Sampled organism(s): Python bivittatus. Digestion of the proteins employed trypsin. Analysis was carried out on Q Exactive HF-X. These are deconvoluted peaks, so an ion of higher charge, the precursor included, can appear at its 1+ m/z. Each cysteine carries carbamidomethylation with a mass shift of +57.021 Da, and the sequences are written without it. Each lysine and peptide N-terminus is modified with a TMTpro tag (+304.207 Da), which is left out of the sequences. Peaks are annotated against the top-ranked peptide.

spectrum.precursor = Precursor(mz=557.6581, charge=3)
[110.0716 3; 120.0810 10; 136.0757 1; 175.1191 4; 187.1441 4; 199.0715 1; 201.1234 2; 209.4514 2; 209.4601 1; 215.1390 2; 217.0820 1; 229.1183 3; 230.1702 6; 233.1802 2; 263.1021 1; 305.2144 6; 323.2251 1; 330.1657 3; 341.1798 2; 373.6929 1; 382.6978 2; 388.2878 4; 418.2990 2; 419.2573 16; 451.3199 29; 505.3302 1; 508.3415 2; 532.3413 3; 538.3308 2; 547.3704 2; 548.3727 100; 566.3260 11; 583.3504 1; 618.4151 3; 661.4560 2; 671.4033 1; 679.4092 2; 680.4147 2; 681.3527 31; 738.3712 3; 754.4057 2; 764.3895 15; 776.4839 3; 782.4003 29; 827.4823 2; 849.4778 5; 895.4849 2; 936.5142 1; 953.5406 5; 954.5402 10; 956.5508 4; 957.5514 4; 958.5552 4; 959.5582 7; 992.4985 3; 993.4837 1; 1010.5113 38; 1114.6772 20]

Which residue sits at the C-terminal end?
K, that is, lysine.

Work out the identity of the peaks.
451.3199  y1+ +K
548.3727  y2+ +P
661.4560  y3+ +L
776.4839  y4+ +D
419.2573  b1+ +N
566.3260  b2+ +F
681.3527  b3+ +D
782.4003  b4+ +T
895.4849  b5+ +L
1010.5113  b6+ +D
764.3895  b4-H2O+
992.4985  b6-H2O+
993.4837  b6-NH3+
538.3308  a2+
754.4057  a4+
187.1441  internal TL-CO
199.0715  internal DT-H2O
201.1234  internal LD-CO
215.1390  internal TL
217.0820  internal DT
229.1183  internal LD
263.1021  internal FD
330.1657  internal DTL
120.0810  Imm-F
305.2144  tag ion

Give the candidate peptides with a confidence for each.
NFDTLDLPK, 0.99

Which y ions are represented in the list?
y1, y2, y3 and y4.